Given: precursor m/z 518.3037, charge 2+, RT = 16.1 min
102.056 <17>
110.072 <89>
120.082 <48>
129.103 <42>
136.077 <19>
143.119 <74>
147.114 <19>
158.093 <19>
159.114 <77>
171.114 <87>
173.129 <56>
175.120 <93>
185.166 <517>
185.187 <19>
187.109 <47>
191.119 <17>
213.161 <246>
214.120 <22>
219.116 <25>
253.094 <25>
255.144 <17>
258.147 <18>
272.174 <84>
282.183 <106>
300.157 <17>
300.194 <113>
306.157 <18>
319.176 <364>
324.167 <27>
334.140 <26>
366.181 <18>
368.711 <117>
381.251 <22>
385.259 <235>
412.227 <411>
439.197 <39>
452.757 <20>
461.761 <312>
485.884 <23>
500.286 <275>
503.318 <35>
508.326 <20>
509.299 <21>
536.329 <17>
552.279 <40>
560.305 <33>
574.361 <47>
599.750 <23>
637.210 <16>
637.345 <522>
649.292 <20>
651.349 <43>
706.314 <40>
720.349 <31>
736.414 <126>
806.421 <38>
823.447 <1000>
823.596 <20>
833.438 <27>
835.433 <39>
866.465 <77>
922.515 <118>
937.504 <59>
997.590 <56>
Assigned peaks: 175.12 (y1); 272.17 (y2); 385.26 (y3); 500.29 (y4); 637.35 (y5); 319.18 (y5++); 736.41 (y6); 368.71 (y6++); 823.45 (y7); 412.23 (y7++); 922.52 (y8); 461.76 (y8++); 213.16 (b2); 300.19 (b3); 651.35 (b6); 158.09 (y1-NH3); 255.14 (y2-NH3); 806.42 (y7-NH3); 452.76 (y8-H2O++); 282.18 (b3-H2O); 381.25 (b4-H2O); 185.17 (a2); 509.30 (parent-H2O++); 159.11 (int VS-CO); 187.11 (int VS); 253.09 (int HD); 306.16 (int SVH-H2O); 324.17 (int SVH); 366.18 (int HDL); 439.20 (int SVHD); 110.07 (Imm-H)
What it could be:
1. IVSVHDLPR, 99%
Modifications: none; Calculated monoisotopic mass: 1034.5873 Da; Bond coverage: 8 of 8; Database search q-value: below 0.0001; Protein: Alanine racemase (alr, A0A4P6HMI6); Residues: 254-262; Neutral mass: 1034.593 Da; Residues the ladder does not order: none
Likely interfering peptide: VAEYAATLAK, 2+, precursor 518.79. Ions: 147.11 (y1); 171.11 (b2); 300.16 (b3); 574.36 (y6); 866.47 (y8); 937.50 (y9)

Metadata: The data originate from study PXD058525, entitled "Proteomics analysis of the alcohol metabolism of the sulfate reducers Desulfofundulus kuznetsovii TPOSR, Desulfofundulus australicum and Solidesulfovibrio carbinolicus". Experimental condition: material: cells; genotype: wild type; treatment: electron donor: ethanol; dose: 20 mM; medium: sulfate basal medium with cobalt and vitamin B12; time: mid-exponential phase. Proteolysis: trypsin. The spectra come from Orbitrap Exploris 480, and fragmentation was by HCD.